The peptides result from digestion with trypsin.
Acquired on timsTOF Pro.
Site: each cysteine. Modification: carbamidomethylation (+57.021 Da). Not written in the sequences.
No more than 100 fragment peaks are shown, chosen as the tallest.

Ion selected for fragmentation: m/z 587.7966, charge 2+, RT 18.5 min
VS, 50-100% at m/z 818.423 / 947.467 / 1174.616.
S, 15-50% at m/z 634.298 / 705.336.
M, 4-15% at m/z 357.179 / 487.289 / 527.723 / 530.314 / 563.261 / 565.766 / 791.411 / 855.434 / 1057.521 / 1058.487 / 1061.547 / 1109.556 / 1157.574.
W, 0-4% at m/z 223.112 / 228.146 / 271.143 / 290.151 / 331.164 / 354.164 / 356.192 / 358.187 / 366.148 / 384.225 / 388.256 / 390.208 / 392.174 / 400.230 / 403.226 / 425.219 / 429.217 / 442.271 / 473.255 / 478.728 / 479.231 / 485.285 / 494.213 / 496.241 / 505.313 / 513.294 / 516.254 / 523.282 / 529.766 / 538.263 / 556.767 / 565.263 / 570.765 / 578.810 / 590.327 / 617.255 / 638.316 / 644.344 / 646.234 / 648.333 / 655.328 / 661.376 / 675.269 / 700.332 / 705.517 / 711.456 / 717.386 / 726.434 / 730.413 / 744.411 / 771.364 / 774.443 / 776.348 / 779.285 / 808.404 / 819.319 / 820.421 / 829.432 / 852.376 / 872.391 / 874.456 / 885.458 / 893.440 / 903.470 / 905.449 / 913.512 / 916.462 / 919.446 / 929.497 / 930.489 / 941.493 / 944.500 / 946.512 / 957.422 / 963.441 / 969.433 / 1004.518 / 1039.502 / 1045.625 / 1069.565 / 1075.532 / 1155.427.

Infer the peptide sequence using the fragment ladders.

In neutral form, the 2+ precursor at m/z 587.7966 has a mass of 1173.579 Da.

The y-ion series, read from the C-terminus, with a start of 19.018 (water plus a proton):
y2 290.151: +271.133 = a gap (could be D + R, in either order)
y3 403.226: +113.075 = L/I
y4 563.261: +160.035 = C(+57.02)
y5 634.298: +71.037 = A
y6 705.336: +71.038 = A
y7 818.423: +113.087 = L/I
y8 947.467: +129.044 = E
y9 1075.532: +128.065 = Q
Mass difference, last y ion to MH+: 99.05 = V

b-ion series, N-terminus onward, starting at 1.007 (a proton):
b? 357.179: +356.172 = a gap, not read here
b? 885.458: +528.279 = a gap, not read here
From the final b ion to the full peptide (MH+, water subtracted): 271.12 = a gap (could be D + R, in either order)

Putting the steps together: VQELAACL<271.133>. This is not a full sequence. L stands for leucine or isoleucine, which have the same mass.

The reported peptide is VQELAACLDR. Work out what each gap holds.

- DR: calculated 271.128, observed 271.133
The whole peptide comes to 1173.581 Da, against 1173.579 measured.

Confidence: 99%
Ions assigned: 947.467 [y8], 818.423 [y7], 705.336 [y6], 634.298 [y5], 1057.521 [y9-H2O], 1058.487 [y9-NH3], 563.261 [y4], 357.179 [b3], 1075.532 [y9], 538.263 [y9^2+], 290.151 [y2], 403.226 [y3], 523.282 [b5-H2O], 885.458 [b8]